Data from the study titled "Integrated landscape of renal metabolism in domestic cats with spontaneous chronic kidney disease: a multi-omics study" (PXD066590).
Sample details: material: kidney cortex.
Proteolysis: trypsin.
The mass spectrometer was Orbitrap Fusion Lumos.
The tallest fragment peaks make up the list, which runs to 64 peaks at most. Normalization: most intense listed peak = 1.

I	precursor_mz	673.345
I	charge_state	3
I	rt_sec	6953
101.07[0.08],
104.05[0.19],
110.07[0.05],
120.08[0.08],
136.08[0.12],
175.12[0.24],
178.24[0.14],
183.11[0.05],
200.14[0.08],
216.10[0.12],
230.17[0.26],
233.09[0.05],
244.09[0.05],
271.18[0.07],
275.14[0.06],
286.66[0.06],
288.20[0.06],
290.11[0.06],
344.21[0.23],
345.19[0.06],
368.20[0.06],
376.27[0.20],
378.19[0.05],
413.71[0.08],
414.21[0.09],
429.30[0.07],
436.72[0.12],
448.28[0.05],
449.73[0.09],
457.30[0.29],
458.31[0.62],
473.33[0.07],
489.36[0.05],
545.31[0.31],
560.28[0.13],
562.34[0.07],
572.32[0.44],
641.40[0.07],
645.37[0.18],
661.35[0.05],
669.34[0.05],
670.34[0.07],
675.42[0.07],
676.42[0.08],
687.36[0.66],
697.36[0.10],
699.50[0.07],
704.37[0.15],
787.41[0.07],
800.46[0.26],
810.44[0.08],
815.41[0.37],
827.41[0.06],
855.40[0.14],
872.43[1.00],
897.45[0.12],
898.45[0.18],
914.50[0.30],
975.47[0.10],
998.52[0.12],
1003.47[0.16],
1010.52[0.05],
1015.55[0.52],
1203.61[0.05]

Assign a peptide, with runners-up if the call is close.
(+229.16)-NIDDQGMTNINDGLLR (prob. 0.99)

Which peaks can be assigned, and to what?
175.12 (y(1)); 288.20 (y(2)); 458.31 (y(4)); 800.46 (y(7)); 914.50 (y(8)); 1015.55 (y(9)); 1203.61 (y(11)); 344.21 (b(1)); 457.30 (b(2)); 572.32 (b(3)); 815.41 (b(5)); 872.43 (b(6)); 1003.47 (b(7)); 271.18 (y(2)-NH3); 670.34 (y(6)-NH3); 998.52 (y(9)-NH3); 669.34 (b(4)-H2O); 855.40 (b(6)-NH3); 429.30 (a(2)); 787.41 (a(5)); 975.47 (a(7)); 216.10 (internal-TN); 233.09 (internal-MT); 244.09 (internal-DQ); 290.11 (internal-GMT); 101.07 (Imm-Q); 104.05 (Imm-M); 230.17 (tag ion)